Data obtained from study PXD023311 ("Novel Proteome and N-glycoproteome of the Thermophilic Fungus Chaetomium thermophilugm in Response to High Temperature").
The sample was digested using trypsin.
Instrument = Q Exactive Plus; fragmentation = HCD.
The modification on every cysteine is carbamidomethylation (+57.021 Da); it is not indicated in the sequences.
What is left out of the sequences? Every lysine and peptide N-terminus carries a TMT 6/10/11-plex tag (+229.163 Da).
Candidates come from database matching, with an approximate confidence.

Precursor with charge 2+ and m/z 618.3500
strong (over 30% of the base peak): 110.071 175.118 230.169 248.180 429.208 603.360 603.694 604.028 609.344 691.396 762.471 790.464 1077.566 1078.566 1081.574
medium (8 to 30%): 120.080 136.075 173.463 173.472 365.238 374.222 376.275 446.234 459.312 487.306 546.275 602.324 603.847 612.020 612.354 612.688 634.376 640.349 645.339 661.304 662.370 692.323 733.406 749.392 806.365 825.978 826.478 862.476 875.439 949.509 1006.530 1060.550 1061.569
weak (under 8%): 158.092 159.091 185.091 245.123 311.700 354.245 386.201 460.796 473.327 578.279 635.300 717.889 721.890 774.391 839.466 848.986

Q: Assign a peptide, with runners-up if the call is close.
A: GSIFGVPSSR (confident)

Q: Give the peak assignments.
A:
120.08: imm. F
158.09: y(1)-17
175.12: y(1)
230.17: intact tag
245.12: y(2)-17
374.22: b(2)
429.21: y(4)-17
446.23: y(4)
459.31: a(3)
487.31: b(3)
602.32: y(6)
609.34: precursor-18^2
634.38: b(4)
691.40: b(5)
749.39: y(7)
762.47: a(6)
790.46: b(6)
862.48: y(8)
949.51: y(9)